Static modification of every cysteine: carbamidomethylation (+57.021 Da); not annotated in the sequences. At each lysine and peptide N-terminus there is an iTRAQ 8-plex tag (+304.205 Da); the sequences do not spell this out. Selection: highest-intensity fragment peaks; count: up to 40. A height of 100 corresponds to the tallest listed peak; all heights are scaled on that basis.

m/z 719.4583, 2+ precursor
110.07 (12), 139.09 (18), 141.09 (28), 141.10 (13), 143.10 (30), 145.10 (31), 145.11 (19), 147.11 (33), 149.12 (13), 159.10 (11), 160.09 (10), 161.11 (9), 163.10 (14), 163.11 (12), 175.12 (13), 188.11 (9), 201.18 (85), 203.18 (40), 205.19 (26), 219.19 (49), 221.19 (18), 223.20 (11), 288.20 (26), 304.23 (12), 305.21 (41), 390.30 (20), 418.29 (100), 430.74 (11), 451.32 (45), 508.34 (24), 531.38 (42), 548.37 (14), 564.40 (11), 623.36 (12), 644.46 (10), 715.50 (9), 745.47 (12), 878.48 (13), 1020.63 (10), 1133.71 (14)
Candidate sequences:
1. IIVDELK - 0.98
Explained intensity: 30% | Cleavages seen: 5 of 6 | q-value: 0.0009 | Residues the ladder does not order: V3-D4
Assigned peaks:
  418.29 b1
  451.32 y1
  531.38 b2
  305.21 whole tag
  390.30 a1
  745.47 b4
  564.40 y2
  1020.63 y6

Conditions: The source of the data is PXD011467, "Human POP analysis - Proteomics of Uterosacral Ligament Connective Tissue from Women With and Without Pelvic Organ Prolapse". The sample was taken from Homo sapiens. Experimental condition: material: uterosacral ligament connective tissue. enzyme=trypsin. Acquisition instrument: Q Exactive.